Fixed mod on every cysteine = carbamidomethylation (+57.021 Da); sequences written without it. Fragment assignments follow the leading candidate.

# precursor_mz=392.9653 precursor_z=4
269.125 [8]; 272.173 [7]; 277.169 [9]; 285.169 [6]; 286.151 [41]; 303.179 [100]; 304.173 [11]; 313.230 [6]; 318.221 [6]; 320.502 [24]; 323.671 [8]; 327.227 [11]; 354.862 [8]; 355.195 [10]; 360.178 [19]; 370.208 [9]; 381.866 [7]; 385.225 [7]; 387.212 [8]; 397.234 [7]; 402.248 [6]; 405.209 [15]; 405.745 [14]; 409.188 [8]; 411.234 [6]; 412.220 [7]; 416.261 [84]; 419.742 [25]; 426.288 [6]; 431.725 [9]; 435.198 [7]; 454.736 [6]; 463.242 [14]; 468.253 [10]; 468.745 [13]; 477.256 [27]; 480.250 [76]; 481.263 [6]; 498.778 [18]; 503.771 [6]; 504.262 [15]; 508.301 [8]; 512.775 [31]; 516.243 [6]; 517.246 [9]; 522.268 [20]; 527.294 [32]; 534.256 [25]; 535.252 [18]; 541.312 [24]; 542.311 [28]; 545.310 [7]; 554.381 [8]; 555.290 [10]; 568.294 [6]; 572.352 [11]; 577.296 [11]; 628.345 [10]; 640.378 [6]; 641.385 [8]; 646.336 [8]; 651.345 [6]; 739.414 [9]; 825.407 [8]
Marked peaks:
y(2)-H2O+	285.169
y(2)-NH3+	286.151
y(2)+	303.179
b(7)++	370.208
b(8)-NH3++	411.234
b(4)+	412.220
y(3)+	416.261
b(8)++	419.742
b(9)-H2O++	468.253
b(9)-NH3++	468.745
b(9)++	477.256
b(10)-H2O++	503.771
b(10)-NH3++	504.262
b(10)++	512.775
y(4)-H2O+	527.294
y(4)+	545.310
b(11)-H2O++	568.294
b(11)++	577.296
b(7)+	739.414
Suggested sequence: KPADKAQVDAELQR (0.99)
Modifications: none
Formula: C66H113N21O23
Cleavages seen: 7 of 13
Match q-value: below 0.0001
Precursor neutral mass: 1567.832 Da
Another precursor seems to contribute: ERVVGVETER (3+, m/z 391.88): y(3)+ 405.209, y(4)+ 534.256, b(5)+ 541.312, b(6)+ 640.378

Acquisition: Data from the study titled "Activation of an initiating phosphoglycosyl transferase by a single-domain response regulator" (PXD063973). Taxon: Myxococcus xanthus DK 1622. Sample conditions: strain: DK1622 background; material: cells. The protease here was trypsin. Mass spectrometer Orbitrap Exploris 480, fragmentation HCD.